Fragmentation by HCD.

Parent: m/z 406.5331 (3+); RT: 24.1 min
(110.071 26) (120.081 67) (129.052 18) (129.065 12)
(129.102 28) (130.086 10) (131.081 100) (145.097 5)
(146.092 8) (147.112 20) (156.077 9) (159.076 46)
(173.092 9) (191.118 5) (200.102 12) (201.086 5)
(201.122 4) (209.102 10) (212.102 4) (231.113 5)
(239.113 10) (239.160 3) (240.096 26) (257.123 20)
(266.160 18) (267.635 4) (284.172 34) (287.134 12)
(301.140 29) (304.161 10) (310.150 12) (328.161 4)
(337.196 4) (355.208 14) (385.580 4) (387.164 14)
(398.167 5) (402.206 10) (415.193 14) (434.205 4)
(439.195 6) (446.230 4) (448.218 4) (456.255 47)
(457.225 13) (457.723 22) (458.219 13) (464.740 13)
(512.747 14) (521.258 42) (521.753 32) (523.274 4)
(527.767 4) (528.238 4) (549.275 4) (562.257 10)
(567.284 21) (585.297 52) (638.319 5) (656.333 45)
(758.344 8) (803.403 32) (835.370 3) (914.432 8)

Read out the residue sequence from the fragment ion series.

The 3+ precursor at m/z 406.5331 corresponds to a neutral mass of 1216.577 Da.

From the C-terminus, the y series, with water plus one proton (19.018) as its origin:
y1 147.112: +128.094 = K
y2 284.172: +137.060 = H
y3 355.208: +71.036 = A
y4 456.255: +101.047 = T
y5 585.297: +129.042 = E
y6 656.333: +71.036 = A
y7 803.403: +147.070 = F
MH+ minus the last y ion: 414.18 = unidentified residues

The b series is read from the N-terminus and starts from a proton (1.007):
b2 159.076: +158.069 = a gap, perhaps A + S, or G + T
b3 287.134: +128.058 = Q
b4 415.193: +128.059 = Q
b5 562.257: +147.064 = F

The steps fix [158.069]QQFAETAHK, where a mass stands for residues that they leave open.

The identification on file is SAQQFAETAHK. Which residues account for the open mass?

158.069: SA, 158.069 by calculation
Total: 1216.584 Da calculated, 1216.577 Da from the precursor.

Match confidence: near certain
Peak identities: 147.112: y1; 284.172: y2; 355.208: y3; 456.255: y4; 585.297: y5; 656.333: y6; 803.403: y7; 402.206: y7++; 159.076: b2; 287.134: b3; 415.193: b4; 562.257: b5; 129.102: y1-H2O; 130.086: y1-NH3; 266.160: y2-H2O; 337.196: y3-H2O; 567.284: y5-H2O; 638.319: y6-H2O; 914.432: y8-NH3; 457.225: y8-H2O++; 457.723: y8-NH3++; 521.258: y9-H2O++; 521.753: y9-NH3++; 398.167: b4-NH3; 131.081: a2; 145.097: internal-TA-CO; 173.092: internal-TA; 200.102: internal-AQ; 201.086: internal-AE; 209.102: internal-AH; 257.123: internal-QQ; 310.150: internal-TAH; 328.161: internal-AQQ; 439.195: internal-ETAH; 110.071: imm H; 120.081: imm F